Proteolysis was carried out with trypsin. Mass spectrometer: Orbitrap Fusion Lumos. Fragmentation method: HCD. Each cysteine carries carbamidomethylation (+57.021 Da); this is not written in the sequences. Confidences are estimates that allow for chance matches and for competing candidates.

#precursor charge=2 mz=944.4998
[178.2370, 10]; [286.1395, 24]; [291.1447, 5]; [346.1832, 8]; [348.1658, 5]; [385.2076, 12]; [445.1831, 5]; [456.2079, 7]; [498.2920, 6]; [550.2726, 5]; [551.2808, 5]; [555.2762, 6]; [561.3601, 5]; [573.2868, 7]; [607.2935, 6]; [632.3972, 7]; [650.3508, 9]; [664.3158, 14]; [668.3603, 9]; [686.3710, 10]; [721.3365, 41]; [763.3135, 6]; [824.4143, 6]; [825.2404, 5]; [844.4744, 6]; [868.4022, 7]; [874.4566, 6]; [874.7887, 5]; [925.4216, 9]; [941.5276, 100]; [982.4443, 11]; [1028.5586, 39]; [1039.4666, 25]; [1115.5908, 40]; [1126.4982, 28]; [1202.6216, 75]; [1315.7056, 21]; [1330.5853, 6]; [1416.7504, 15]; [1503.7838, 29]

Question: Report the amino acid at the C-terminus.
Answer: Lysine, written K.

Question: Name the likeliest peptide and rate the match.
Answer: GDLVSTLSSSPPDATLSLK
Probability: 0.99

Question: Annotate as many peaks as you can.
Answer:
| m/z | ion |
|---|---|
| 286.1395 | b3 |
| 385.2076 | b4 |
| 555.2762 | b6-H2O |
| 561.3601 | y5 |
| 573.2868 | b6 |
| 632.3972 | y6 |
| 668.3603 | b7-H2O |
| 686.3710 | b7 |
| 844.4744 | y8 |
| 941.5276 | y9 |
| 1028.5586 | y10 |
| 1115.5908 | y11 |
| 1202.6216 | y12 |
| 1315.7056 | y13 |
| 1416.7504 | y14 |
| 1503.7838 | y15 |